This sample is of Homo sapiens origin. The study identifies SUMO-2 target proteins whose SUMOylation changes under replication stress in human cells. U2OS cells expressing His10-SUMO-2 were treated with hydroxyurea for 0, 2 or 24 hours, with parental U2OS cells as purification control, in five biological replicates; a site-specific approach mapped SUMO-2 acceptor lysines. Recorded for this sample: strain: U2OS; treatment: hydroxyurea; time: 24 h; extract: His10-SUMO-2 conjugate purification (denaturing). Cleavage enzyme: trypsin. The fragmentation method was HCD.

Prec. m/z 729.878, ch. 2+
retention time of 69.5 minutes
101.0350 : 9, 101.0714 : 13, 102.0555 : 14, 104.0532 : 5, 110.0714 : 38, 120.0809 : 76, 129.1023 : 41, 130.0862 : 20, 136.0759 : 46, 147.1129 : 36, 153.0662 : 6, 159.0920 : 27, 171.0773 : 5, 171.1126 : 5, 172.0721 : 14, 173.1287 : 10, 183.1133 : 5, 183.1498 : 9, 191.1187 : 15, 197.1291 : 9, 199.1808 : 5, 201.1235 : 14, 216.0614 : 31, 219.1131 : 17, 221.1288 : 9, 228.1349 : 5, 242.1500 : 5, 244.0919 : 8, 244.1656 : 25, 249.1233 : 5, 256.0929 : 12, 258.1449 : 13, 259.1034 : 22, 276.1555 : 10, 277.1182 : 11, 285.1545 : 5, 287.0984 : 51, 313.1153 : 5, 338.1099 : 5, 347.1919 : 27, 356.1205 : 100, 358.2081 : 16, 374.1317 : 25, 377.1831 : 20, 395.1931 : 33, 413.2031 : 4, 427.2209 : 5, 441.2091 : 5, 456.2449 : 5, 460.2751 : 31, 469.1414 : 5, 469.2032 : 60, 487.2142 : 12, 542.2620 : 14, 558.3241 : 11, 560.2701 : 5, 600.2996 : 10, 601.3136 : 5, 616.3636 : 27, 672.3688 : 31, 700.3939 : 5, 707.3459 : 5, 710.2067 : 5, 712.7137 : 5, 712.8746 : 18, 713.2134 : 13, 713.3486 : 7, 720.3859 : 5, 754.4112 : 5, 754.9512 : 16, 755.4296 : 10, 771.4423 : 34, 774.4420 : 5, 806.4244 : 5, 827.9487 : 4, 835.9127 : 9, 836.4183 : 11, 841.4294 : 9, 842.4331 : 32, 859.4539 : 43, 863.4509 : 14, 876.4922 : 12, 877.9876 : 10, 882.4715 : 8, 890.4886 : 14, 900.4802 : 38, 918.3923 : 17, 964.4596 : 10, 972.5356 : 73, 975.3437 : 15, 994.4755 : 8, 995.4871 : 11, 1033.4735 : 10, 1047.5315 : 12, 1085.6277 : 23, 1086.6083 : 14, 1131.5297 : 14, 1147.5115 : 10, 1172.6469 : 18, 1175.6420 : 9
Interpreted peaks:
mz,ion
147.1129,y1 +K
276.1555,y2 +E
347.1919,y3 +A
460.2751,y4 +L
616.3636,y6 +GV
859.4539,y8 +QD
972.5356,y9 +L
1085.6277,y10 +L
1172.6469,y11 +S
101.0350,b1 +(carb)-G
216.0614,b2 +D
287.0984,b3 +A
374.1317,b4 +S
487.2142,b5 +L
600.2996,b6 +L
129.1023,y1-H2O
130.0862,y1-NH3
258.1449,y2-H2O
842.4331,y8-NH3
356.1205,b4-H2O
469.2032,b5-H2O
259.1034,a3
173.1287,int(SL-CO)
183.1133,int(SL-H2O)
201.1235,int(SL)
242.1500,int(LQ)
244.0919,int(QD)
101.0714,immonium Q
102.0555,immonium E
Leading candidate: (carb)-GDASLLQDGVLAEK
Confidence in the match: 99%
Runners-up: n/a
Modifications: carbamylation on the N-terminus
Chemical formula: C61H103N17O24
Source protein: PHD finger protein 12 (PHF12, Q96QT6)
Measured neutral mass: 1457.741 Da